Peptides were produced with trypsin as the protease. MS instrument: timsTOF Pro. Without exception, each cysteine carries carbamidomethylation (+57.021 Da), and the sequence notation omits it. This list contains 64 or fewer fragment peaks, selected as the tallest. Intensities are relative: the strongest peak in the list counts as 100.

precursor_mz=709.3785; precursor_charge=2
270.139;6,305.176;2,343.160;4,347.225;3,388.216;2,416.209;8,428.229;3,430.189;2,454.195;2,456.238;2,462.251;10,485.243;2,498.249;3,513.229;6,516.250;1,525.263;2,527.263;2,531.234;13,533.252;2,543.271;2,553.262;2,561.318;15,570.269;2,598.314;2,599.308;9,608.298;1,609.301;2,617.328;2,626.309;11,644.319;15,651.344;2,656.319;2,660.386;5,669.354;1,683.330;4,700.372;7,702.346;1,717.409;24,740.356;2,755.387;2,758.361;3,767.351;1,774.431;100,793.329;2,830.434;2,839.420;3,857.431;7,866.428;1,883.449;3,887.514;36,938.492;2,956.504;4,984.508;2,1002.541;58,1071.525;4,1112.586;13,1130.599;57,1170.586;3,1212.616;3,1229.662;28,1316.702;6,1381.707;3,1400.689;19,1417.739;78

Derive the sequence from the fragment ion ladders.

With a charge of 2+, the precursor at m/z 709.3785 amounts to 1416.742 Da as a neutral molecule.

y ions read from the C-terminal end; the starting point is water plus a proton (19.018):
y ion 347.225: +328.207 = an unresolved gap
y ion 462.251: +115.026 = D
y ion 561.318: +99.067 = V
y ion 660.386: +99.068 = V
y ion 717.409: +57.023 = G
y ion 774.431: +57.022 = G
y ion 887.514: +113.083 = L/I
y ion 1002.541: +115.027 = D
y ion 1130.599: +128.058 = Q
y ion 1229.662: +99.063 = V
y ion 1316.702: +87.040 = S
Final y -> MH+: 101.05 = T

b series read N-terminus first; origin at a proton (1.007):
b ion 416.209: +415.202 = an unresolved gap
b ion 531.234: +115.025 = D
b ion 644.319: +113.085 = L/I
b ion 758.361: +114.042 = maybe N, or G + G
b ion 857.431: +99.070 = V
b ion 956.504: +99.073 = V
b ion 1071.525: +115.021 = D
b ion 1170.586: +99.061 = V
MH+ less water exceeds the last b ion by 229.15, corresponding to a gap consistent with K + T

Together the steps give TSVQDLGGVVDV<gap 229.15>, with each open stretch written as its mass. Any L could be I.

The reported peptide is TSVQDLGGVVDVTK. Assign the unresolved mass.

The gap of 229.15 is TK, calculated 229.143.
Its calculated mass is 1416.746 Da, and the precursor gives 1416.742.

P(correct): 99%
Assigned peaks: 774.43 y8, 1417.74 prec, 1002.54 y10, 1130.60 y11, 887.51 y9, 1229.66 y12, 717.41 y7, 561.32 y5, 644.32 b6, 531.23 b5, 1112.59 y11-H2O, 626.31 b6-H2O, 462.25 y4, 416.21 b4, 857.43 b9, 700.37 prec-H2O²⁺, 513.23 b5-H2O, 270.14 b3-H2O, 1316.70 y13, 660.39 y6, 956.50 b10, 1071.53 b11, 343.16 int(VQD), 683.33 b7-H2O, 1212.62 y12-NH3, 758.36 b8, 347.23 y3, 839.42 b9-H2O, 1170.59 b12, 740.36 b8-H2O, 938.49 b10-H2O, 430.19 int(SVQD), 456.24 int(VQDL), 388.22 a4